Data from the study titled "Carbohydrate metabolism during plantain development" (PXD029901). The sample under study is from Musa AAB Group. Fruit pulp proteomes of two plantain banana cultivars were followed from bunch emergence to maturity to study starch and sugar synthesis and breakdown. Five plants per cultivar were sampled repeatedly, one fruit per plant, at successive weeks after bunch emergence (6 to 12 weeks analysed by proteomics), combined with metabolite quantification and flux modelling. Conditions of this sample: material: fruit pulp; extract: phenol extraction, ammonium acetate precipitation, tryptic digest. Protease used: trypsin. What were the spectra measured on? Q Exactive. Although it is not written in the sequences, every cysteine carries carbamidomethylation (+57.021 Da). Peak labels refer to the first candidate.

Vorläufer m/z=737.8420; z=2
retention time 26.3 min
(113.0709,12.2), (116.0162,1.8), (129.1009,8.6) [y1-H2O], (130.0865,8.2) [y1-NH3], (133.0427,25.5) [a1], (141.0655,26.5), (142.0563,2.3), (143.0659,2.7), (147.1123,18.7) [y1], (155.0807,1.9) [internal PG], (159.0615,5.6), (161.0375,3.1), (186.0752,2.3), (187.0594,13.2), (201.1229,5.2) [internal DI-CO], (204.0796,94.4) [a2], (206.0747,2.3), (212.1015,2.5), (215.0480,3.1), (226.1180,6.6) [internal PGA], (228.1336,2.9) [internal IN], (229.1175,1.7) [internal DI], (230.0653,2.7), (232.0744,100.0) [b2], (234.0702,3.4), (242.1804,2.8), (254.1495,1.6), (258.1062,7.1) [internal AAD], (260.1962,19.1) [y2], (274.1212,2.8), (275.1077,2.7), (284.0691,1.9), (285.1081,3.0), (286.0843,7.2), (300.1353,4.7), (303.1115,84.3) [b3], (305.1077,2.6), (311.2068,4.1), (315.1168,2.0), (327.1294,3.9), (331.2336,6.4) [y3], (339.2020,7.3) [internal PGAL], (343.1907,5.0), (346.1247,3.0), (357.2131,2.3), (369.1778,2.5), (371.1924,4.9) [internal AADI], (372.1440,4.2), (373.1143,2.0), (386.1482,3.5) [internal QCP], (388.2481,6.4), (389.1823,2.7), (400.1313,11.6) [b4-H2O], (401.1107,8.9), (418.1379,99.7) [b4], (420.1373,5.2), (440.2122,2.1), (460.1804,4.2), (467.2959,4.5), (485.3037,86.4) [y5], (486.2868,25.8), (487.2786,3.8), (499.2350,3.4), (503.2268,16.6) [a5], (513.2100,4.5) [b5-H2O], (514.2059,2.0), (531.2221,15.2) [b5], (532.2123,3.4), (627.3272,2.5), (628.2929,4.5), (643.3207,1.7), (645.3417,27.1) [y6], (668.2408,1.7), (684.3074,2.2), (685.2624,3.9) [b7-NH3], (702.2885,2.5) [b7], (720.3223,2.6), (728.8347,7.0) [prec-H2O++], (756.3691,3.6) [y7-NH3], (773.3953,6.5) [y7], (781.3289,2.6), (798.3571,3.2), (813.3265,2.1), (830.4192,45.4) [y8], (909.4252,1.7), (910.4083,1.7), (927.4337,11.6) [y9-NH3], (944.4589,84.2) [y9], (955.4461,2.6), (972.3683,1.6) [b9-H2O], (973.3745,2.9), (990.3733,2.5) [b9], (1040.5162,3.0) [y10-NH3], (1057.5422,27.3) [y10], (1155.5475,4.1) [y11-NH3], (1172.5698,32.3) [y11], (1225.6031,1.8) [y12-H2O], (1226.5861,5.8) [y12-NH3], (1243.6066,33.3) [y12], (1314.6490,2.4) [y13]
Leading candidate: CAADINGQCPGALK
Match confidence: 99%
Molecular formula: C59H99N19O21S2
Calculated mass: 1473.6704 Da
Mass error: -0.7 ppm
Intensity explained: 79%
Protein: (wild Malaysian banana) hypothetical protein (GSMUA_179380.1, A0A804JN51)
Order taken from the database: P10-G11